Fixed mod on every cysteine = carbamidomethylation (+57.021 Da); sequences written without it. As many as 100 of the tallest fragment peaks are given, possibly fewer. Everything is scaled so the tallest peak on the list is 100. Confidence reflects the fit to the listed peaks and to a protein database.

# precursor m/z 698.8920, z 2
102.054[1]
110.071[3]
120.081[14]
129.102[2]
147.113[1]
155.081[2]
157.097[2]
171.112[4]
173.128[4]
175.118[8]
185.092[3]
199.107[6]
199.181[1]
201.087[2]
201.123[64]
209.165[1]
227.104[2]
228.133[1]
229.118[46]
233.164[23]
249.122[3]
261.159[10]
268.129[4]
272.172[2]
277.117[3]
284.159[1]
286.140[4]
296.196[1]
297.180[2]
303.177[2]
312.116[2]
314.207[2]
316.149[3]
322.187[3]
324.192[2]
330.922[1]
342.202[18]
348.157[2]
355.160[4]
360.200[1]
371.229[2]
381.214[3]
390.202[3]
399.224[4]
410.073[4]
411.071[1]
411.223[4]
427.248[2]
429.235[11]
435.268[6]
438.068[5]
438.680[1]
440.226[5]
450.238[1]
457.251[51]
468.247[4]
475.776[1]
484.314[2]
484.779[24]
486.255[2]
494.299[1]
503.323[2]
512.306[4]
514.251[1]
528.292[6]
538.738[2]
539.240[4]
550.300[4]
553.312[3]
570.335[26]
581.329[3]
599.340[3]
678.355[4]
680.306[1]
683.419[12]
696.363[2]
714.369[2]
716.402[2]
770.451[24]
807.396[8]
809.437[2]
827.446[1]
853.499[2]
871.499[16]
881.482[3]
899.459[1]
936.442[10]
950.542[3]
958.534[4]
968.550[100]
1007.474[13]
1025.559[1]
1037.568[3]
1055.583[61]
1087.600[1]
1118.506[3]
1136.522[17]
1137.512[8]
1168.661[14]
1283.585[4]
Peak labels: internal PG 155.081, internal SP-CO 157.097, internal PT-CO 171.112, y1 175.118, internal SP 185.092, internal PT 199.107, a2 201.123, b2 229.118, internal SPT-H2O 268.129, internal SPT 286.140, y2 303.177, a3 314.207, b3-H2O 324.192, b3 342.202, y3 360.200, internal ISPT 399.224, b4-H2O 411.223, y8-H2O 2+ 427.248, b4 429.235, y4-NH3 440.226, y4 457.251, y9-H2O 2+ 475.776, y9 2+ 484.779, internal PTSIL 512.306, y10 2+ 528.292, y5-NH3 553.312, y5 570.335, y6 683.419, b7 714.369, y7 770.451, b8-H2O 809.437, b8 827.446, y8 871.499, y9-H2O 950.542, y9 968.550, y10 1055.583, y11 1168.661
Peptide candidates: {"DIISPTSILPGQR": "99%"}
Modifications: none
Molecular formula: C61H105N17O20
Theoretical neutral mass: 1395.7722 Da
Neutral mass: 1395.769 Da
Residues the ladder does not order: D1-I2
Likely also present: LFEAEEQDLFR (2+), giving b2 261.159, y2 322.187, b3 390.202, y3 435.268, y4 550.300, y5 678.355, y6 807.396, y7 936.442, y8 1007.474, y9 1136.522, y10 1283.585

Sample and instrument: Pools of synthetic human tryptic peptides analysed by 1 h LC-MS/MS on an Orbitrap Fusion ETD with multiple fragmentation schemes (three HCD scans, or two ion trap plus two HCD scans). Conditions of this sample: run type: standard. Fragmentation = HCD. The peptides are synthetic standards.